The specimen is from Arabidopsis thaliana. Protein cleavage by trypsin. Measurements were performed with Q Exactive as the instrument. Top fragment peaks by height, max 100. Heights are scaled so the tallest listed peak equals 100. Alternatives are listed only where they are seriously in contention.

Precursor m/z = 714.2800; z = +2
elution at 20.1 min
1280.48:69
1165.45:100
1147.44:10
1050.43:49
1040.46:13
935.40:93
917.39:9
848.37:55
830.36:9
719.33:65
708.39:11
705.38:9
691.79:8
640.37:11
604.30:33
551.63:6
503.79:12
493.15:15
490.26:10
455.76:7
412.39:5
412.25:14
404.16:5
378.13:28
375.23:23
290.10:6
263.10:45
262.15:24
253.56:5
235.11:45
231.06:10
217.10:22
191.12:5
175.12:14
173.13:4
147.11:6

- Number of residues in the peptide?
  The peptide has 12 residues.

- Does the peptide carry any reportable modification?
  Nope.

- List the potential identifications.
  FDDDSEDNDLSR - 99%

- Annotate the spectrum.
  175.12 (y1), 231.06 (int. DD), 235.11 (a2), 262.15 (y2), 263.10 (b2), 375.23 (y3), 378.13 (b3), 490.26 (y4), 493.15 (b4), 604.30 (y5), 719.33 (y6), 830.36 (y7-H2O), 848.37 (y7), 917.39 (y8-H2O), 935.40 (y8), 1050.43 (y9), 1147.44 (y10-H2O), 1165.45 (y10), 1280.48 (y11)

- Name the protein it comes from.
  (thale cress) hypothetical protein (AT9943_LOCUS19757, A0A7G2FCN3), residues 224 to 235 (other genes whose proteins hold it: 2).

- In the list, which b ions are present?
  b2, b3 and b4.

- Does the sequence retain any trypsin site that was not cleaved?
  The peptide contains none.